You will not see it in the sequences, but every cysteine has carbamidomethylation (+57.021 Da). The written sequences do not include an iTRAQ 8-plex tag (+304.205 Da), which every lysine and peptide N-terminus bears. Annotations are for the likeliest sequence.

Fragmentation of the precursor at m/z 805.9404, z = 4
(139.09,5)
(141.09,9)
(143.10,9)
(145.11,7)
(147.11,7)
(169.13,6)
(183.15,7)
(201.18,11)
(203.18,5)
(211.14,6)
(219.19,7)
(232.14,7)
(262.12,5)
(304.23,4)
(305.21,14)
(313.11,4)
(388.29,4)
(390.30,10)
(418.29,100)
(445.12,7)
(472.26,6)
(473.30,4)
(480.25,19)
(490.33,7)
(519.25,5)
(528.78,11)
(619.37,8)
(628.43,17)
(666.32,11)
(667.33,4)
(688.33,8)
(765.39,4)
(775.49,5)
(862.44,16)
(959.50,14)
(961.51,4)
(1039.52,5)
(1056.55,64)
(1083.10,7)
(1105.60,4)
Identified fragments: 232.14 = y(2) | 519.25 = y(5) | 666.32 = y(6) | 765.39 = y(7) | 862.44 = y(8) | 959.50 = y(9) | 480.25 = y(9)^2 | 1056.55 = y(10) | 528.78 = y(10)^2 | 418.29 = b(1) | 628.43 = b(3) | 775.49 = b(4) | 1105.60 = b(7) | 1083.10 = b(14)^2 | 1039.52 = y(10)-NH3 | 390.30 = a(1) | 183.15 = internal PL-CO | 211.14 = internal PL | 262.12 = internal FN | 472.26 = internal PLFN | 490.33 = internal GK | 619.37 = internal EGK | 688.33 = internal PLFNTD | 305.21 = cleaved tag | 667.33 = y(6) isotope
What it could be:
* IPLFNTDVDNLEGKPPPVFASEGR (highly likely)
Modifications: only the fixed ones; Monoisotopic mass: 3219.7389 Da; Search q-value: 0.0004; Stretches of unproven order: P2-L3, N5-D7, V8-K14, A20-E22, G23-R24

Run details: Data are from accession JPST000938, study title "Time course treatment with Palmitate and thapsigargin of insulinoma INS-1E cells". The analysed material came from Rattus rattus. Experimental condition: material: INS-1E insulinoma cells; strain: INS-1E. The proteins were cleaved with trypsin. Acquired on LTQ Orbitrap Velos with HCD.